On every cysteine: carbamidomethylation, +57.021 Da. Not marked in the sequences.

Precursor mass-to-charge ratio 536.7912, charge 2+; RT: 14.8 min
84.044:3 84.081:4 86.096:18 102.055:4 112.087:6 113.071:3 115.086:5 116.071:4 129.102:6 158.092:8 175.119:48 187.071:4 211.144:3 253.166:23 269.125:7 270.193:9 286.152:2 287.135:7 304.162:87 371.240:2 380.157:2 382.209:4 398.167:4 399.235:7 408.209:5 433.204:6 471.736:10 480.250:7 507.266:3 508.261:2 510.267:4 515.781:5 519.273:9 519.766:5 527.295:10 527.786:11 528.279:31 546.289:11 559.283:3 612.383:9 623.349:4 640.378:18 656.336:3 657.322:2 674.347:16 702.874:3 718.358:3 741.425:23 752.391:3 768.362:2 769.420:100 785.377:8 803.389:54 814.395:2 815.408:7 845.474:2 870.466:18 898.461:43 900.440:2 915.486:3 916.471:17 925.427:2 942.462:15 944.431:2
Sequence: LREQLEER (confidence 0.99)
Formula: C44H77N15O16
Calculated mass: 1071.5673 Da
Share of listed intensity explained: 84%
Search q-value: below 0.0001
From protein: Nucleolar protein 56 (TGME49_247470, A0A125YGZ7)
Residues: 426-433
Taxon: Toxoplasma gondii
Residues the ladder does not order: none
Peak identities:
84.044,Imm-E-H2O
86.096,Imm-L/I
102.055,Imm-E
112.087,Imm-R-NH3
158.092,y1-NH3+
175.119,y1+
253.166,b2-NH3+
270.193,b2+
286.152,y2-H2O+
287.135,y2-NH3+
304.162,y2+
371.240,a3+
382.209,b3-NH3+
399.235,b3+
433.204,y3+
471.736,y7-NH3++
480.250,y7++
510.267,b4-NH3+
527.295,b4+
527.786,precursor-H2O++
528.279,precursor-NH3++
546.289,y4+
612.383,a5+
623.349,b5-NH3+
640.378,b5+
656.336,y5-H2O+
657.322,y5-NH3+
674.347,y5+
741.425,a6+
752.391,b6-NH3+
769.420,b6+
785.377,y6-H2O+
803.389,y6+
870.466,a7+
898.461,b7+
942.462,y7-NH3+

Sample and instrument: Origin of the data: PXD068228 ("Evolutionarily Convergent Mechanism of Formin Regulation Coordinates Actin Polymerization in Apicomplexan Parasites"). The sample under study is from Toxoplasma gondii ME49. Sample details: strain: ME49; extract: in-gel tryptic digest. The proteins underwent trypsin digestion. Source instrument: Orbitrap Eclipse.